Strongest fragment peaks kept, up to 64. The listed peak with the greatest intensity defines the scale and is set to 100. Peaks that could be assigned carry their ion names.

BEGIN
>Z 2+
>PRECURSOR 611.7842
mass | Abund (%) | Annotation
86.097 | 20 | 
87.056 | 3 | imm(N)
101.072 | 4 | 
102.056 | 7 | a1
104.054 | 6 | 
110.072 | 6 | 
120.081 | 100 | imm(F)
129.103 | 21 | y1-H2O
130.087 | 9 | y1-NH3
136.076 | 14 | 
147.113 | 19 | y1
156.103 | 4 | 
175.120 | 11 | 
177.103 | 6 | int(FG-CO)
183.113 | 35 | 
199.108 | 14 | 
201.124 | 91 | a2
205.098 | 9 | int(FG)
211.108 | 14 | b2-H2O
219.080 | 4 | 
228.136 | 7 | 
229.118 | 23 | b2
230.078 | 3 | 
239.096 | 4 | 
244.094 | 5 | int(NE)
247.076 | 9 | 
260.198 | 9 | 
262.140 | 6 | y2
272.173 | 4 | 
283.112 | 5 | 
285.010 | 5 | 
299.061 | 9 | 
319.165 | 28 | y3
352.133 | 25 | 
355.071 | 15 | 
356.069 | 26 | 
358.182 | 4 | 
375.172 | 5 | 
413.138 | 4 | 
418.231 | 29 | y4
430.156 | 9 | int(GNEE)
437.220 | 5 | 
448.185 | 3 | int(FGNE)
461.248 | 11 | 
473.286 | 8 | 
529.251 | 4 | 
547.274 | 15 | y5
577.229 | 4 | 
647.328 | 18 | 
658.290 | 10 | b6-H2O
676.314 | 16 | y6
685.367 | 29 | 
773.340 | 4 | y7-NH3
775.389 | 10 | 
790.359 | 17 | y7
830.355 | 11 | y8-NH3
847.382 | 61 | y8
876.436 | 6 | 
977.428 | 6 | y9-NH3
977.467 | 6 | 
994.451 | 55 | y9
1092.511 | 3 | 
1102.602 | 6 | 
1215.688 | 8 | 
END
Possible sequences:
* EVFGNEEVGDK 0.99
Chemical formula: C52H79N13O21
Calculated monoisotopic mass: 1221.5513 Da
Mass error: +2.0 ppm
Intensity explained: 61%
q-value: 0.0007
From protein: FAD/NAD(P)-binding domain-containing protein (SMACR_05687, A0A8S8ZW16)
Position in protein: 595-605
Species: Sordaria macrospora
Stretches of unproven order: E1-V2

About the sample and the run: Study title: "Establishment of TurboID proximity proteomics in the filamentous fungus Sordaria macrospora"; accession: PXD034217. Organism of origin: Sordaria macrospora. The sample: material: mycelium; medium: Sordaria Westergaard's medium with 50 nM biotin and 40 mg/L arginine; time: 4 days growth; treatment: biotin boost 10 µM, 30 min; extract: biotin affinity purification (Strep-Tactin). The peptides result from digestion with trypsin. The instrument in this experiment was Q Exactive HF. These are deconvoluted peaks, so an ion of higher charge, the precursor included, can appear at its 1+ m/z.